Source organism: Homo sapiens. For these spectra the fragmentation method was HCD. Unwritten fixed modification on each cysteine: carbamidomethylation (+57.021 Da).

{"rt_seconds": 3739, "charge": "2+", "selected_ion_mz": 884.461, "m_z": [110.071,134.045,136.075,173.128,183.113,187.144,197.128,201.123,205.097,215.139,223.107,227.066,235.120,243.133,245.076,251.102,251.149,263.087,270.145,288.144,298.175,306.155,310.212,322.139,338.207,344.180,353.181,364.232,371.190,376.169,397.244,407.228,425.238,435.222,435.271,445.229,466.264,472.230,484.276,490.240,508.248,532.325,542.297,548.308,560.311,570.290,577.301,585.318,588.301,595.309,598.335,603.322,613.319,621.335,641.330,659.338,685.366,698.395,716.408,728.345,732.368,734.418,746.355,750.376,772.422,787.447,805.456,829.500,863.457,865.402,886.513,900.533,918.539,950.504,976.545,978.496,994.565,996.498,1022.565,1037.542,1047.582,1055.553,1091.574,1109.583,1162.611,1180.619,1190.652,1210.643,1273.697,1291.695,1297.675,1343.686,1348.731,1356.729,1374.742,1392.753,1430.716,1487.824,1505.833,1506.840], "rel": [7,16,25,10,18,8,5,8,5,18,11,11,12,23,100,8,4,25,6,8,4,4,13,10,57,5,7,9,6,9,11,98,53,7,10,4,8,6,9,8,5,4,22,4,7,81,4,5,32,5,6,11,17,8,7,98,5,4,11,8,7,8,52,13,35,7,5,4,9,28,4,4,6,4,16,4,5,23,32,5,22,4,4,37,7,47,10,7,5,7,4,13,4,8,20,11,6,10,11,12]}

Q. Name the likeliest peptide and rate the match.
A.
  (pyro)-QLLSYALIHPATTLED (near certain, 99%)

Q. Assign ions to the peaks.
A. 110.071 imm H; 134.045 y(1); 136.075 imm Y; 173.128 int(LS-28); 183.113 int(LS-18); 187.144 int(TL-28); 197.128 a(2); 201.123 int(LS); 215.139 int(TL); 223.107 int(SY-28); 235.120 int(HP); 243.133 int(LE); 245.076 y(2)-18; 251.102 int(SY); 251.149 int(IH); 263.087 y(2); 270.145 int(PAT); 306.155 int(HPA); 310.212 a(3); 322.139 int(SYA); 338.207 b(3); 344.180 int(TLE); 364.232 int(LIH); 371.190 int(PATT); 376.169 y(3); 397.244 a(4); 407.228 b(4)-18; 425.238 b(4); 435.222 int(LSYA); 435.271 int(ALIH); 445.229 int(TTLE); 484.276 int(PATTL); 560.311 b(10)^2+; 570.290 b(5)-18; 588.301 b(5); 613.319 int(PATTLE); 641.330 b(6)-18; 659.338 b(6); 728.345 y(7)-18; 746.355 y(7); 772.422 b(7); 865.402 y(8)-18; 994.565 a(9); 996.498 y(9); 1022.565 b(9); 1091.574 y(10)-18; 1109.583 y(10); 1162.611 y(11)-18; 1180.619 y(11); 1190.652 b(11); 1273.697 b(12)-18; 1291.695 b(12); 1343.686 y(12); 1374.742 b(13)-18; 1392.753 b(13); 1430.716 y(13); 1487.824 b(14)-18; 1505.833 b(14); 1506.840 b(14) isotope

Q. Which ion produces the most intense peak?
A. Peak at m/z 245.076, assigned y(2)-18: the last 2 residues (ED), charge 1+ after loss of water.

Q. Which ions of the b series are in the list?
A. b3, b4, b5, b6, b7, b9, b10, b11, b12, b13 and b14.

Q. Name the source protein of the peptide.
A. Protein Smaug homolog 2 (SAMD4B, Q5PRF9), residues 124 to 139.